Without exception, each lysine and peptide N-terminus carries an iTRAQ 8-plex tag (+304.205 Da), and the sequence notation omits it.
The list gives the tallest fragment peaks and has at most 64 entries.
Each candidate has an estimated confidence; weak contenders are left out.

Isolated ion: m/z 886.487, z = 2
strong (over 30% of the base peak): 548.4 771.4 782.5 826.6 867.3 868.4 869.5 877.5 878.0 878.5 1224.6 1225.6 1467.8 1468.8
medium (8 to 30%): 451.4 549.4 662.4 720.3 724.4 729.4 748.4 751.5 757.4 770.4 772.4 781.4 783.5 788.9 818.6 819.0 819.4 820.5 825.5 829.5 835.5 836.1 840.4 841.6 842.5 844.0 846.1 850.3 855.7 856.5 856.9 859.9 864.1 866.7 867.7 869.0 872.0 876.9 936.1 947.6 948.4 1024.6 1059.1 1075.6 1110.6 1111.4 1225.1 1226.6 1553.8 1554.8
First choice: NESLAQYNPK
Match confidence: 0.99
Modified residues: only the fixed ones; Formula: C64[13C]14H126N20[15N]2O24; Calculated mass: 1770.9726 Da; Explained intensity: 33%; Cleavages seen: 6 of 9; Source protein: Phosphatidylinositol 3-kinase regulatory subunit alpha (Pik3r1, P26450); Order not fixed by the main ion series: N1-L4
Explained peaks: y1 451.4; y2 548.4; y3 662.4; y4 825.5; y6 1024.6; b4 748.4; b5 819.4; b6 947.6; b7 1110.6; a4 720.3; y8 or b8 1224.6; prec-H2O++ 878.0; y2 iso1 549.4; b5 iso1 820.5; b6 iso1 948.4

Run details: The material is from Mus musculus. Protein cleavage by trypsin. Tandem mass spectra were obtained on Orbitrap Fusion by means of CID fragmentation. The fragment scans are low resolution (about ±0.5 m/z).